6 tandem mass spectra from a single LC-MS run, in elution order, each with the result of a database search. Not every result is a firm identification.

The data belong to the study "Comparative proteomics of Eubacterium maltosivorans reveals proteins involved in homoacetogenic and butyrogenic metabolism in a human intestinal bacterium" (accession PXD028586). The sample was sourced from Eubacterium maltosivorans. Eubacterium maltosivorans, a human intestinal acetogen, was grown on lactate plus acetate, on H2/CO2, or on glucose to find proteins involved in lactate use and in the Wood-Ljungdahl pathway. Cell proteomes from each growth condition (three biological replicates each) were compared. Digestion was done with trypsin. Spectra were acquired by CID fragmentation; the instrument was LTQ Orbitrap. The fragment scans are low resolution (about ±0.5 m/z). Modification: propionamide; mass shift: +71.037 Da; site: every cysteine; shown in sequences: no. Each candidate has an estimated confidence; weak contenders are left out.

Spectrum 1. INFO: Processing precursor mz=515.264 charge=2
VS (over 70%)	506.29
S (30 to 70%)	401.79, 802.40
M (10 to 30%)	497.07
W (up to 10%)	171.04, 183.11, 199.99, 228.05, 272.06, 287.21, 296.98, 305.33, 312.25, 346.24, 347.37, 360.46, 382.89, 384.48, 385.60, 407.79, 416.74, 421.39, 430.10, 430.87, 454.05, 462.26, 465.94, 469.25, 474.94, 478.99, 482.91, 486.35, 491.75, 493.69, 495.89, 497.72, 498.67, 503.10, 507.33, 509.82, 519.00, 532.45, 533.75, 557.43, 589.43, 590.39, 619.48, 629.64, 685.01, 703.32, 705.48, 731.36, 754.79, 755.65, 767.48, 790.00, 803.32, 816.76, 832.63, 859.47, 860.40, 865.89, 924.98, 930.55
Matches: unidentified

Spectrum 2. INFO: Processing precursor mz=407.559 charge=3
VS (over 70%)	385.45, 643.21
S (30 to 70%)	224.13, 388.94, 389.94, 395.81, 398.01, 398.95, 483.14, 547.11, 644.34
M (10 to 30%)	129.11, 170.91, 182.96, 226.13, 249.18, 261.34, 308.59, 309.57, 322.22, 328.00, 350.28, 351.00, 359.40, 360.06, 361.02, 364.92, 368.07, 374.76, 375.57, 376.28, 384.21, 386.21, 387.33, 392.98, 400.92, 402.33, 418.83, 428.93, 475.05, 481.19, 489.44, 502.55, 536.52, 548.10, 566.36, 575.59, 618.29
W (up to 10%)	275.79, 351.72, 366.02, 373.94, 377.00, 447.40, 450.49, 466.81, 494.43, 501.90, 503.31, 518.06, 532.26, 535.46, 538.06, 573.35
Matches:
#1 AGKAFKDELNK 90%
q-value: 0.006
Fragment ions: 261.34 (y2); 373.94 (y6++); 447.40 (y7++); 483.14 (y8++); 538.06 (b10++ or y9-H2O++); 547.11 (y9++); 575.59 (y10++); 618.29 (y5)

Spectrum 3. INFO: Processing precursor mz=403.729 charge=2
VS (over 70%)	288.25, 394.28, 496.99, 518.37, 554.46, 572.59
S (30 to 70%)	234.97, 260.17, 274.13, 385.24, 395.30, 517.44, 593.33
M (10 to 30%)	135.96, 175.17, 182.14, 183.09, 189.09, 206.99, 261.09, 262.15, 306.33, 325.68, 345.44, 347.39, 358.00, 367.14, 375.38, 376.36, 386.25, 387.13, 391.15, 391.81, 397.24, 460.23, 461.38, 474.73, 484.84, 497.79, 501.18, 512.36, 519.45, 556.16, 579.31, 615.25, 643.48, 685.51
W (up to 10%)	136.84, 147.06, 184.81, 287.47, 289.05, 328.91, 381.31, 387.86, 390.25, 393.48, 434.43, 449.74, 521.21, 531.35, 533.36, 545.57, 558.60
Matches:
#1 YAANIVR 90%
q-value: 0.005
Fragment ions: 175.17 (y1); 206.99 (a2); 234.97 (b2); 274.13 (y2); 387.13 (y3); 394.28 (precursor-H2O++); 501.18 (y4); 615.25 (b6-NH3); 643.48 (y6)

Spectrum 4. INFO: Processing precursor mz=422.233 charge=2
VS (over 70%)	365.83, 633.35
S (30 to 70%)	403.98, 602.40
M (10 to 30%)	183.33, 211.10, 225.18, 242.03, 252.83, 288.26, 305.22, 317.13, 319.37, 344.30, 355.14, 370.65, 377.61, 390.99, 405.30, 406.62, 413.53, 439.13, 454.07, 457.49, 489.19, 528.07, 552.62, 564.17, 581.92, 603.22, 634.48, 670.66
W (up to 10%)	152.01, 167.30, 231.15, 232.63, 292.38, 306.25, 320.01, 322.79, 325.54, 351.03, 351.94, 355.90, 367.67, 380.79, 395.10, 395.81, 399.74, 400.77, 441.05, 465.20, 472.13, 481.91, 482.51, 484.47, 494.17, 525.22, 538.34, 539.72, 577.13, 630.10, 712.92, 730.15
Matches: unidentified

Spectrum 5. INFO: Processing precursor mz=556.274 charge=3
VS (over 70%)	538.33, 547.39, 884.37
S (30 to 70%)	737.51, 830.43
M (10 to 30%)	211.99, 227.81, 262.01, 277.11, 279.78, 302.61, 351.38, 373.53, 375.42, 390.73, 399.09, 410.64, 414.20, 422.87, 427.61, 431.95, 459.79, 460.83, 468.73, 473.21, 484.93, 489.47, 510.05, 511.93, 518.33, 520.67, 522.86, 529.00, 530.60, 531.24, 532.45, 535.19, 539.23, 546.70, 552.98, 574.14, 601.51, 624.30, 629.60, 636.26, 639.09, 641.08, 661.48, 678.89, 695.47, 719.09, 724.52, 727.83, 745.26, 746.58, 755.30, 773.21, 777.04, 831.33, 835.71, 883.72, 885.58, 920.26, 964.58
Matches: no reliable match

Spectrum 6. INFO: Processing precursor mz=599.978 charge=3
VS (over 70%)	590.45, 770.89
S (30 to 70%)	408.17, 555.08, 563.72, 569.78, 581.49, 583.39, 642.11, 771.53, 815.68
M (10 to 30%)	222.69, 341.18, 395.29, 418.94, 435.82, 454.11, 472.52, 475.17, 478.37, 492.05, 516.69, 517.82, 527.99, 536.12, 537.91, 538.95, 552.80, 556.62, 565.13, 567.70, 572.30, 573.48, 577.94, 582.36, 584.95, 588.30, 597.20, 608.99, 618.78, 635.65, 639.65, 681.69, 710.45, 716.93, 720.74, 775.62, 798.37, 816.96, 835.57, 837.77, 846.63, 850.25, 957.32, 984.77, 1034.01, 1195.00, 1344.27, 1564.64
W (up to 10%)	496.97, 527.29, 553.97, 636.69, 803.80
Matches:
#1 KEPLNMQAAHDFIGAR 40%
Fragment ions: 563.72 (y5); 608.99 (y11++); 618.78 (b11++); 770.89 (y14++); 803.80 (b15-H2O++); 815.68 (y7); 835.57 (y15++)